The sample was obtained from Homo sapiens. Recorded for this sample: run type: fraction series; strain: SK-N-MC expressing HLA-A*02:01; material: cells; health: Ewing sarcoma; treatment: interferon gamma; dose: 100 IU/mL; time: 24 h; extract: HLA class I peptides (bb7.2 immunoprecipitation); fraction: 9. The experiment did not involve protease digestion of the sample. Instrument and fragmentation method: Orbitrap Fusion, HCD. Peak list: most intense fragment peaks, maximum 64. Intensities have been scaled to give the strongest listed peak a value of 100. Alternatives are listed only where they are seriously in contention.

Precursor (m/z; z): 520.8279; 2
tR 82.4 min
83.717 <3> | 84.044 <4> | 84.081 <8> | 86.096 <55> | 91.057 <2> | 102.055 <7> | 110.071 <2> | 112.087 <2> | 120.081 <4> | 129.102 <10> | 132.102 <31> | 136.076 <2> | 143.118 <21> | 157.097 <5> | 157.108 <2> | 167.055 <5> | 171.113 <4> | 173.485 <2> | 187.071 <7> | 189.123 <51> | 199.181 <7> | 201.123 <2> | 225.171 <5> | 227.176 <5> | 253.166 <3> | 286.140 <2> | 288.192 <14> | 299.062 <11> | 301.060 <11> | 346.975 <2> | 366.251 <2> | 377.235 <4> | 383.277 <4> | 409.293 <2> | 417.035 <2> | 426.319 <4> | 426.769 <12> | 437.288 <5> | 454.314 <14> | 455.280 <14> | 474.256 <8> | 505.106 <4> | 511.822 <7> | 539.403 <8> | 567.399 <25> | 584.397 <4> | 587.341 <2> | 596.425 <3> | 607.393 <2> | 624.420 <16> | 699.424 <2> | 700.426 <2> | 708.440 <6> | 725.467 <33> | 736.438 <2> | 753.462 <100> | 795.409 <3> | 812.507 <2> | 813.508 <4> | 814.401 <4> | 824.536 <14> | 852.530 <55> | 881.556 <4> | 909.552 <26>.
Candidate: RLLAIGEVGL
Confidence: secure, 99%
Modifications: none
Explained intensity: 83%
Bond coverage: 7 of 9
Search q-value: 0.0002
Measured neutral mass: 1039.641 Da
Residues whose order the peaks leave open: R1-L3
Interpreted peaks:
- 753.46: b7
- 852.53: b8
- 86.10: imm L/I
- 189.12: y2
- 725.47: a7
- 132.10: y1
- 909.55: b9
- 567.40: b5
- 624.42: b6
- 824.54: a8
- 454.31: b4
- 455.28: b9(2+)
- 288.19: y3
- 426.77: b8(2+)
- 129.10: internal VG-28
- 539.40: a5
- 474.26: y5
- 199.18: internal LL-28
- 102.06: imm E
- 511.82: precursor-18(2+)
- 187.07: internal GE
- 157.10: internal VG
- 227.18: internal LL
- 437.29: b4-17
- 383.28: b3
- 881.56: a9
- 84.04: imm E-18
- 171.11: y2-18
- 426.32: a4
- 377.24: b7(2+)
- 253.17: b2-17
- 596.43: a6
- 736.44: b7-17
- 286.14: internal GEV
- 607.39: b6-17
- 587.34: y6
- 366.25: b3-17
- 112.09: imm R-17